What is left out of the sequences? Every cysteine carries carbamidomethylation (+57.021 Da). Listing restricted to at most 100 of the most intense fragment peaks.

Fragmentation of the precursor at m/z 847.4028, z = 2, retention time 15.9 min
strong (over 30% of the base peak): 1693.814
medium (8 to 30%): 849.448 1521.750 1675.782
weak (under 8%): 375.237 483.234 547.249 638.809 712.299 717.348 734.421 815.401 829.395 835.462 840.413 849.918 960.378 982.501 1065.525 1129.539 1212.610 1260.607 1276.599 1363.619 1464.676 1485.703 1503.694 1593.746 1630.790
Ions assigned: 375.237 -> y3 +VTR, 734.421 -> y6 +PYV, 835.462 -> y7 +T, 982.501 -> y8 +M[Oxidation], 1129.539 -> y9 +M[Oxidation], 1276.599 -> y10 +F, 638.809 -> y10^2, 1363.619 -> y11 +S, 1464.676 -> y12 +T, 712.299 -> b7, 960.378 -> b9 +M[Oxidation]T, 483.234 -> y8-17^2, 1212.610 -> y10-64, 1503.694 -> y13-18, 547.249 -> b6-18, 815.401 -> precursor-64^2
Matches:
#1 TAGTSFM[Oxidation]M[Oxidation]TPYVVTR: 0.99
Molecular formula: C73H116N18O24S2
Theoretical neutral mass: 1692.7851 Da
Precursor mass error: +3.5 ppm
Explained intensity: 22%
Cleavages seen: 8 of 14

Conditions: Derived from Mus musculus. Experimental condition: extract: BONCAT-labelled protein enrichment (DBCO beads). Digested with trypsin. The mass spectrometer used for acquisition was timsTOF Pro.